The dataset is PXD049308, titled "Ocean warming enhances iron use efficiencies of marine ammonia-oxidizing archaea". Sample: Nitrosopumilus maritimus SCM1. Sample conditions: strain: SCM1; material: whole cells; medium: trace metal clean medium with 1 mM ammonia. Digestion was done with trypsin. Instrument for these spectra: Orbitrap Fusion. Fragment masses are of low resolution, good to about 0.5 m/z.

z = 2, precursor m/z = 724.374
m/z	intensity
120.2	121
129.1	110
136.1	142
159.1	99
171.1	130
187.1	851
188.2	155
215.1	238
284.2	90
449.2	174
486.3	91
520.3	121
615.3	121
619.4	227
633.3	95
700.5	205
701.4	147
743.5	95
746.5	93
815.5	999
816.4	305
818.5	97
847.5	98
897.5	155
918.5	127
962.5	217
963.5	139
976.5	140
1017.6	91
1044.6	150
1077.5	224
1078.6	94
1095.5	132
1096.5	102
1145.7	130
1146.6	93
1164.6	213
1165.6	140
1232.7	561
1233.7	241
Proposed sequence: LGLSDFPVGLGGC[+57.0215]R (firm)
Modified residues: carbamidomethylation on C13
Elemental formula: C63H102N18O19S
Calculated mass: 1446.7289 Da
Matched intensity: 44%
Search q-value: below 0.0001
From protein: Uncharacterized protein (Nmar_0466, A9A176)
Organism: Nitrosopumilus maritimus
Stretches of unproven order: L1-G2, P7-V8, G9-L10, G11-R14
Labelled peaks: 120.2 = F immonium, 171.1 = b2, 284.2 = b3, 449.2 = y4, 486.3 = b5, 615.3 = b6-H2O, 619.4 = y6, 633.3 = b6, 815.5 = y8, 816.4 = y8 isotope, 962.5 = y9, 963.5 = y9 isotope, 1077.5 = y10, 1078.6 = y10 isotope, 1164.6 = y11, 1165.6 = y11 isotope